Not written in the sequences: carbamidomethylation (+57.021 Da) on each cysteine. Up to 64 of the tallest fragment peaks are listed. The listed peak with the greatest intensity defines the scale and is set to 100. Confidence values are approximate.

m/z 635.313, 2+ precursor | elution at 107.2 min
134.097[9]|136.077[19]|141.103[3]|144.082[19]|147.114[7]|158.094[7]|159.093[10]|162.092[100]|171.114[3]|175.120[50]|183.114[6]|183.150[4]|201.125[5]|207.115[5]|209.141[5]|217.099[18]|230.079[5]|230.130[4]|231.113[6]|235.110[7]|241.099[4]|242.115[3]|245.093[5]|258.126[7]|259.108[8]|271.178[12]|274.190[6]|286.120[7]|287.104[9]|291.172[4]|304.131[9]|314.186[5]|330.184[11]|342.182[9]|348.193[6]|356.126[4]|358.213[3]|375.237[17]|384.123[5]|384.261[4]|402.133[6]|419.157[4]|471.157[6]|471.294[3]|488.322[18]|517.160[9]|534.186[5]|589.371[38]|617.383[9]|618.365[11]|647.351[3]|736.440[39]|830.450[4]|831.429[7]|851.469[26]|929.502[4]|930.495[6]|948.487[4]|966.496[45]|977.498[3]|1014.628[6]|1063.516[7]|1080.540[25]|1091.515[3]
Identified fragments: 175.120 = y1, 274.190 = y2, 375.237 = y3, 488.322 = y4, 589.371 = y5, 736.440 = y6, 851.469 = y7, 966.496 = y8, 1080.540 = y9, 304.131 = b2, 419.157 = b3, 534.186 = b4, 158.094 = y1-NH3, 358.213 = y3-NH3, 471.294 = y4-NH3, 948.487 = y8-H2O, 1063.516 = y9-NH3, 286.120 = b2-H2O, 287.104 = b2-NH3, 402.133 = b3-NH3, 517.160 = b4-NH3, 162.092 = a1, 183.114 = int(TV-H2O), 201.125 = int(TV), 230.079 = int(ND)
Suggested sequence: (+42.01)-FNDDFTLTVR
Probability: 0.60
Could also be: something else (confidence 0.40)

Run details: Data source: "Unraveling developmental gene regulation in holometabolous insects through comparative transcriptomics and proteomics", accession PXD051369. Organism(s): Bombyx mori. Developmental time course of the silkworm Bombyx mori covering egg, larval, pupal and adult stages, profiled by paired proteomics and 3' RNA-seq from the same whole-animal samples. Five pooled replicates per timepoint were measured by label-free single-shot proteomics to characterise stage-specific protein dynamics and compare them with transcripts and with Drosophila melanogaster. Conditions of this sample: material: whole animal; time: egg, freshly laid (white); stage: egg. Proteolytic enzyme: trypsin. Spectra from Orbitrap Exploris 480, fragmentation method HCD.